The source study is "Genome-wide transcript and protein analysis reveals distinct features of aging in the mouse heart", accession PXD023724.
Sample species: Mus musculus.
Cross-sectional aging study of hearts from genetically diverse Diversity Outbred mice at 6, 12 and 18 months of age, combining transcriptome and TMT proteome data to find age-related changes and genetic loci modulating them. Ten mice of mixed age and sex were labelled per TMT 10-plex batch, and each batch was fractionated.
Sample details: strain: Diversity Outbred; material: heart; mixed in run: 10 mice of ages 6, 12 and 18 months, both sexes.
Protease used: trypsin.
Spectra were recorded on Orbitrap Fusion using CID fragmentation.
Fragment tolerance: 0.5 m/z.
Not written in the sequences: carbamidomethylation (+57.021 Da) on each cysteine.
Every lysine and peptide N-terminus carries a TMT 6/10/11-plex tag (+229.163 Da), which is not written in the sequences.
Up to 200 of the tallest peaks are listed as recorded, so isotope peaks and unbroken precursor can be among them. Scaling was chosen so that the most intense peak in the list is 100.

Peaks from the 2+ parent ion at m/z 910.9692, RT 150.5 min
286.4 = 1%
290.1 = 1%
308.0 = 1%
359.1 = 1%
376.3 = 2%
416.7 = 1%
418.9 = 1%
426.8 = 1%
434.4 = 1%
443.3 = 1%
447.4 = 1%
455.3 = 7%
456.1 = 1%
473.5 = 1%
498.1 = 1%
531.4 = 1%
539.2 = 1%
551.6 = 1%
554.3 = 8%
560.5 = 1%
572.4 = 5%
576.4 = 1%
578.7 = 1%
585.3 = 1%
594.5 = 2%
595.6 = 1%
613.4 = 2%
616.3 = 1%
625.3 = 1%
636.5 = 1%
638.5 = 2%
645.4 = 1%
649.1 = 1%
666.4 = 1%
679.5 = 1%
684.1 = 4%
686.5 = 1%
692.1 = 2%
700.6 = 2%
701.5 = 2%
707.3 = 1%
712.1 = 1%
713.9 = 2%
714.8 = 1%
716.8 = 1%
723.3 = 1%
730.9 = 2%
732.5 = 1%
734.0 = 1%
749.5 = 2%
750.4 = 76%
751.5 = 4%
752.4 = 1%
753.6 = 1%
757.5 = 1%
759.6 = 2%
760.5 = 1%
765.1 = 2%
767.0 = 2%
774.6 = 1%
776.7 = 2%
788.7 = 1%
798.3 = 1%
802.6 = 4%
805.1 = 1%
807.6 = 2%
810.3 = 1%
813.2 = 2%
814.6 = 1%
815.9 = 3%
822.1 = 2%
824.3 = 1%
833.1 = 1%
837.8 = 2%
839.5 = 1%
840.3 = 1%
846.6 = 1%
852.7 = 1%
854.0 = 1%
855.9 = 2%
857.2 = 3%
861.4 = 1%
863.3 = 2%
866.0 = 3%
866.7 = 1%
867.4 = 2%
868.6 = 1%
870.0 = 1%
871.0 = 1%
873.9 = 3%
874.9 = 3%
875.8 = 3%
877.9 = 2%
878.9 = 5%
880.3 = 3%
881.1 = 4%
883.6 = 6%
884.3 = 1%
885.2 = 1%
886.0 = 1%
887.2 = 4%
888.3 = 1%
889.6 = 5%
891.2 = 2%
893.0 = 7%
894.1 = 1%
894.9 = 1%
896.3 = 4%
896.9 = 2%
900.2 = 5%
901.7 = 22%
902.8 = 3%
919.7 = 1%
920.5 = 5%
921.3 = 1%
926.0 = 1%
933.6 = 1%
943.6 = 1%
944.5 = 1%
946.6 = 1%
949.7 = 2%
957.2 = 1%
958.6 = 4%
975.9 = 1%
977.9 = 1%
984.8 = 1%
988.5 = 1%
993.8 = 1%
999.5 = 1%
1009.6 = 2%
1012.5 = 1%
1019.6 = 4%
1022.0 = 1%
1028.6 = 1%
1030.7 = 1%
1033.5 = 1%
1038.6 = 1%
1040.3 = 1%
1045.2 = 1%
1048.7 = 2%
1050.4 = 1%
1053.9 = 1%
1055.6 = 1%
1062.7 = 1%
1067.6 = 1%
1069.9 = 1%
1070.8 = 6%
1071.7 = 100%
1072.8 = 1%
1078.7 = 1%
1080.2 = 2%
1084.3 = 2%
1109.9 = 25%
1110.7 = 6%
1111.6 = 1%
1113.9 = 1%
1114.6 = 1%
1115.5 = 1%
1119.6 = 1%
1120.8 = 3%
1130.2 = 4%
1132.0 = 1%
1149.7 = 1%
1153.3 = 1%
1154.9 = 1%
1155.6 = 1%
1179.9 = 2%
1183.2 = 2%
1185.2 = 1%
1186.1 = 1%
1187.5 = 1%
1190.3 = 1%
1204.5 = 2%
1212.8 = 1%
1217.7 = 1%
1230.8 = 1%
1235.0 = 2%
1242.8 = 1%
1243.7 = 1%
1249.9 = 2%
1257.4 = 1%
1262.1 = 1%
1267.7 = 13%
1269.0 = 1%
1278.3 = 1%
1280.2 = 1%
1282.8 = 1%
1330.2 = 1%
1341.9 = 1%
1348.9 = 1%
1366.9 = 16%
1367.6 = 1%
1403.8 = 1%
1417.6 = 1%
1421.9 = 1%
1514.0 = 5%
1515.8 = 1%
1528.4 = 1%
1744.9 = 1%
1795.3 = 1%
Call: DVQETVGLPVVFEC - very strong, 99%
Elemental formula: C78[13C]4H130N17[15N]O26S
Calculated monoisotopic mass: 1819.9229 Da
Precursor error: +0.5 ppm
Matched intensity: 46%
Cleavage: one end was not made by the enzyme
Order not shown by the fragments: D1-Q3, E4-T5, P9-V10, E13-C14
Fragment ions: 455.3 = y3, 456.1 = y3 13C, 554.3 = y4, 572.4 = b3, 750.4 = y6, 751.5 = y6 13C, 802.6 = b5, 883.6 = b6-H2O, 920.5 = y8, 921.3 = y8 13C, 958.6 = b7, 1019.6 = y9, 1071.7 = b8, 1072.8 = b8 13C, 1267.7 = b10, 1366.9 = b11, 1514.0 = b12